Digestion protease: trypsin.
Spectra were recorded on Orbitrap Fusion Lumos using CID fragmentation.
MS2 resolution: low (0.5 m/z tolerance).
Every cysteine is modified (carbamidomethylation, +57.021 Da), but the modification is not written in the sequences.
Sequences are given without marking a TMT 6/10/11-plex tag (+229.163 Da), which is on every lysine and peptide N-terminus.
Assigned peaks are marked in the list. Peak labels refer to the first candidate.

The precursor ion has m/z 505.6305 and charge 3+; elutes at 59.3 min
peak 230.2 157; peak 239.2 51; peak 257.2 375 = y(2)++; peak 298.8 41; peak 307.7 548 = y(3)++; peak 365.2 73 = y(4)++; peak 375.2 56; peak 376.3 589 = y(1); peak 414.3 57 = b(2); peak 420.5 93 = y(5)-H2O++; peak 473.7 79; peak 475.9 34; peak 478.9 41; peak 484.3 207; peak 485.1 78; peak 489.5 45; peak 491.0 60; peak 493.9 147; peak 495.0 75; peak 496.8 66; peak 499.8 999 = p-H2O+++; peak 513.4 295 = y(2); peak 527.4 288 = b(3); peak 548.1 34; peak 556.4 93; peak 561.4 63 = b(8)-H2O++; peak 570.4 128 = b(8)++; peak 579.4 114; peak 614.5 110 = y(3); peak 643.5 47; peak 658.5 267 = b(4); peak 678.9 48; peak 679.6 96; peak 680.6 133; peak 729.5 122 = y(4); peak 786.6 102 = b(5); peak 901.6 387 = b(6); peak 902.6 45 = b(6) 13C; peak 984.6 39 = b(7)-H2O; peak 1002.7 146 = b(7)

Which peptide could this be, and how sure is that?
ALLMQDTHK
Confidence: very strong

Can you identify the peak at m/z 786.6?
m/z 786.6 is due to b(5), that is, the first 5 residues (ALLMQ), charge 1+.

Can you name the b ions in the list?
b2, b3, b4, b5, b6, b7 and b8.

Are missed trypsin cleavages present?
There are none.